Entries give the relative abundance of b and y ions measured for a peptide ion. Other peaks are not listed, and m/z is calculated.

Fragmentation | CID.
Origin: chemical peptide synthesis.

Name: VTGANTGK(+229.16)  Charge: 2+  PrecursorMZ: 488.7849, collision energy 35
201.123	11	b2
258.145	9	b3
324.698	4	y4++
329.182	22	b4
360.216	8	y5++
376.276	25	y1
388.727	23	y6++
433.297	100	y2
439.251	29	y7++
443.225	28	b5
534.345	48	y3
544.273	15	b6
601.294	8	b7
648.388	57	y4
719.425	10	y5
776.446	24	y6
877.494	1	y7

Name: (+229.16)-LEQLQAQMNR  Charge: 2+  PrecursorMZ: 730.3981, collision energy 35
289.162	4	y2
310.153	1	y5++
343.254	47	b1
374.182	1	y6++
420.202	11	y3
472.297	82	b2
548.261	15	y4
600.355	100	b3
619.298	39	y5
713.440	58	b4
747.357	41	y6
841.498	93	b5
860.441	46	y7
912.535	52	b6
988.499	86	y8
1040.594	56	b7
1117.542	93	y9
1171.634	20	b8
1285.677	41	b9

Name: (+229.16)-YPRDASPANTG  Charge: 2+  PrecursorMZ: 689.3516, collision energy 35
291.130	2	y3
393.234	33	b1
416.729	4	b5++
459.220	31	y5
460.245	11	b6++
490.286	1	b2
493.239	6	y10++
508.772	5	b7++
544.290	15	b8++
546.252	5	y6
601.312	100	b9++
617.289	8	y7
646.387	5	b3
651.836	49	b10++
761.414	59	b4
832.451	9	b5
888.417	2	y9
919.484	26	b6
985.470	83	y10
1087.573	15	b8
1201.616	10	b9

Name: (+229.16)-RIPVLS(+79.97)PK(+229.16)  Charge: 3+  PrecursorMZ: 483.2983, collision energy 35
193.639	1	b1++
237.168	2	y2++
298.708	2	b3++
348.242	15	b4++
376.276	7	y1
377.209	3	y4++
386.271	2	b1
404.784	16	b5++
426.743	2	y5++
473.328	100	y2
475.270	5	y6++
488.283	1	b6++
499.355	2	b2
640.327	3	y3
695.477	2	b4
753.411	4	y4
808.561	2	b5

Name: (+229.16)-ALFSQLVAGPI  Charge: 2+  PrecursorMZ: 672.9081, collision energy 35
229.155	49	y2
286.176	29	y3
357.213	35	y4
414.291	2	b2
456.282	12	y5
561.360	6	b3
569.366	5	y6
648.392	3	b4
776.450	7	b5
784.456	3	y8
889.534	21	b6
988.603	100	b7
1059.640	69	b8
1116.661	84	b9

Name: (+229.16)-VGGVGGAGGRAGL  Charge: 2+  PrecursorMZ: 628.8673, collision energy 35
301.174	23	y7++
329.239	32	b1
386.260	13	b2
443.282	26	b3
473.283	2	y5
499.291	36	b10++
530.305	9	y6
534.809	4	b11++
542.350	36	b4
563.320	9	b12++
599.371	21	b5
601.342	6	y7
656.393	23	b6
658.363	11	y8
715.385	47	y9
727.430	34	b7
784.451	15	b8
814.453	11	y10
841.473	15	b9
871.474	19	y11
928.496	100	y12